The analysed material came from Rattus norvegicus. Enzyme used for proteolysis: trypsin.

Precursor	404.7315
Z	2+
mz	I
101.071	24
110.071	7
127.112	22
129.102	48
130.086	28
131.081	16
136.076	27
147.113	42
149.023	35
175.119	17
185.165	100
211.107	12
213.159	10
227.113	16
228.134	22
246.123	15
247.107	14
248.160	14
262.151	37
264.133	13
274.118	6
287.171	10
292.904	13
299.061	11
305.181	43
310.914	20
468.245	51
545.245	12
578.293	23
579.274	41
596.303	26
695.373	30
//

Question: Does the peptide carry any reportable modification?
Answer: No modifications to list.

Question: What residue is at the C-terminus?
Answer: That is lysine (K).

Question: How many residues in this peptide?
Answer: It has 7 residues.

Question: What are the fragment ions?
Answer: 147.113: y_1 +K, 248.160: y_2 +T, 305.181: y_3 +G, 468.245: y_4 +Y, 596.303: y_5 +Q, 695.373: y_6 +V, 213.159: b_2 +IV, 129.102: y_1-18, 130.086: y_1-17, 287.171: y_3-18, 578.293: y_5-18, 579.274: y_5-17, 185.165: a_2, 228.134: internal VQ, 101.071: imm(Q), 136.076: imm(Y)

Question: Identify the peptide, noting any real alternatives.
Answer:
1. IVQYGTK (confidence 99%)

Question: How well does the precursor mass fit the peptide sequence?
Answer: Calculation gives m/z 404.7318, hence an error of -0.7 ppm.